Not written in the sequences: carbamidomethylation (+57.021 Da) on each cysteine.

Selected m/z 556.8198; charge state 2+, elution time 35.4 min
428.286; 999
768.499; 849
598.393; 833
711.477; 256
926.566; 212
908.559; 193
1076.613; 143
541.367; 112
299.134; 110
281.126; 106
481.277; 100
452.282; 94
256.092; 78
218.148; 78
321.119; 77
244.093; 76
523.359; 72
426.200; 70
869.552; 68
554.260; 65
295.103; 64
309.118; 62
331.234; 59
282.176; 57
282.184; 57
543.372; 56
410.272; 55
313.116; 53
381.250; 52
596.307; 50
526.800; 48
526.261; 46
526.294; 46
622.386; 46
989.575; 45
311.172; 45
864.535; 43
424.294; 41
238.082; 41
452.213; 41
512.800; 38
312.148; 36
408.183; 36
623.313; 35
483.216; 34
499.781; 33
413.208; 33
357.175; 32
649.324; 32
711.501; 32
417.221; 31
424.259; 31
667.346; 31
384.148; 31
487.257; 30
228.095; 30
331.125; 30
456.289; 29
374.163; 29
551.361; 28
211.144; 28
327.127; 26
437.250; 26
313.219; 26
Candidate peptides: {"ADGTGLGLPIAK": "99%"}
Calculated monoisotopic mass: 1111.6237 Da
Cleavages seen: 9 of 11
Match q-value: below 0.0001
From protein: histidine kinase (CCNA_01352, A0A0H3C728)
Residues: 494-505
Taxon: Caulobacter vibrioides
Neutral mass: 1111.625 Da
Identified fragments: 218.148: y2; 331.234: y3; 428.286: y4; 541.367: y5; 598.393: y6; 711.477: y7; 768.499: y8; 869.552: y9; 926.566: y10; 244.093: b3; 908.559: y10-18; 327.127: b4-18; 384.148: b5-18; 554.260: b7-18; 667.346: b8-18; 211.144: internal LP; 331.125: internal DGTG; 381.250: internal LGLP

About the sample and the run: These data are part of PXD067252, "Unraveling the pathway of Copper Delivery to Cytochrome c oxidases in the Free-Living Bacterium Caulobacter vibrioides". Derived from Caulobacter vibrioides NA1000. Experimental condition: strain: NA1000; material: whole cells. Proteolysis was carried out with trypsin. Source instrument: timsTOF Pro.